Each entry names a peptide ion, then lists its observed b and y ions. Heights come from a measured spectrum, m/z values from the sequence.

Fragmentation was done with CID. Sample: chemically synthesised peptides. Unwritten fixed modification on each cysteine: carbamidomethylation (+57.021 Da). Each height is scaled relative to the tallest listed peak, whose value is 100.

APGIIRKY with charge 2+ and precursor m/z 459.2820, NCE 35
169.097[4] <b2>,
182.081[2] <y1>,
226.119[3] <b3>,
310.176[2] <y2>,
339.203[6] <b4>,
368.745[10] <b7^2+>,
375.237[15] <y6^2+>,
423.763[100] <y7^2+>,
452.287[1] <b5>,
466.277[4] <y3>,
579.361[24] <y4>,
608.388[2] <b6>,
692.445[4] <y5>,
736.483[3] <b7>,
749.467[23] <y6>,
846.520[1] <y7>

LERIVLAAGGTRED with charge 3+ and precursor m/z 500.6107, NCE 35
263.087[3] <y2>,
289.132[3] <y5^2+>,
306.197[1] <b5^2+>,
317.643[10] <y6^2+>,
353.162[25] <y7^2+>,
362.739[11] <b6^2+>,
388.680[16] <y8^2+>,
398.258[31] <b7^2+>,
399.235[2] <b3>,
419.188[30] <y3>,
433.777[100] <b8^2+>,
445.222[15] <y9^2+>,
462.287[92] <b9^2+>,
490.798[14] <b10^2+>,
494.757[46] <y10^2+>,
512.319[1] <b4>,
520.236[12] <y4>,
541.322[10] <b11^2+>,
551.299[3] <y11^2+>,
577.258[43] <y5>,
611.388[8] <b5>,
619.372[18] <b12^2+>,
629.349[6] <y12^2+>,
634.279[83] <y6>,
683.894[26] <b13^2+>,
705.316[12] <y7>,
724.472[12] <b6>,
776.353[3] <y8>,
795.509[16] <b7>,
866.546[9] <b8>,
923.567[2] <b9>

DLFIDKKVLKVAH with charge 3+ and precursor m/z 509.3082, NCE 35
156.077[5] <y1>,
227.114[2] <y2>,
229.118[8] <b2>,
284.184[2] <y5^2+>,
326.182[2] <y3>,
333.719[4] <y6^2+>,
376.187[11] <b3>,
397.766[5] <y7^2+>,
430.747[1] <b7^2+>,
454.277[7] <y4>,
461.813[32] <y8^2+>,
480.282[4] <b8^2+>,
489.271[4] <b4>,
519.327[8] <y9^2+>,
536.824[4] <b9^2+>,
567.361[11] <y5>,
575.869[38] <y10^2+>,
600.871[3] <b10^2+>,
604.298[5] <b5>,
649.403[100] <y11^2+>,
650.405[26] <b11^2+>,
666.430[5] <y6>,
685.924[12] <b12^2+>,
794.525[3] <y7>,
860.488[3] <b7>

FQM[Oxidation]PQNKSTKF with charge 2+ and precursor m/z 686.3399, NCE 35
276.134[66] <b2>,
294.181[11] <y2>,
395.229[6] <y3>,
423.170[32] <b3>,
445.713[3] <b7^2+>,
475.259[2] <y8^2+>,
482.261[16] <y4>,
520.222[1] <b4>,
539.753[12] <b9^2+>,
548.776[38] <y9^2+>,
603.800[64] <b10^2+>,
610.356[9] <y5>,
612.806[20] <y10^2+>,
648.281[5] <b5>,
724.399[8] <y6>,
762.324[6] <b6>,
852.457[1] <y7>,
890.419[8] <b7>,
949.510[100] <y8>,
977.451[7] <b8>,
1078.499[40] <b9>,
1096.546[26] <y9>

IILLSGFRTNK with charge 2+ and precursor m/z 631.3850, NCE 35
227.175[33] <b2>,
261.156[1] <y2>,
340.259[36] <b3>,
362.203[4] <y3>,
405.217[6] <y7^2+>,
453.344[7] <b4>,
461.759[9] <y8^2+>,
501.311[1] <b9^2+>,
518.305[100] <y4>,
540.376[4] <b5>,
574.843[17] <y10^2+>,
597.397[1] <b6>,
665.373[8] <y5>,
722.394[43] <y6>,
744.465[2] <b7>,
809.426[93] <y7>,
900.567[7] <b8>,
922.510[47] <y8>,
1001.614[4] <b9>,
1035.595[40] <y9>,
1115.657[7] <b10>

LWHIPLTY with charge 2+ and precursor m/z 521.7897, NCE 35
182.081[53] <y1>,
275.660[1] <b4^2+>,
283.129[57] <y2>,
300.171[3] <b2>,
324.187[3] <b5^2+>,
380.729[2] <b6^2+>,
396.213[2] <y3>,
431.253[54] <b7^2+>,
437.230[19] <b3>,
465.248[6] <y7^2+>,
493.266[73] <y4>,
550.314[67] <b4>,
606.350[6] <y5>,
647.366[6] <b5>,
743.409[5] <y6>,
760.450[64] <b6>,
861.498[100] <b7>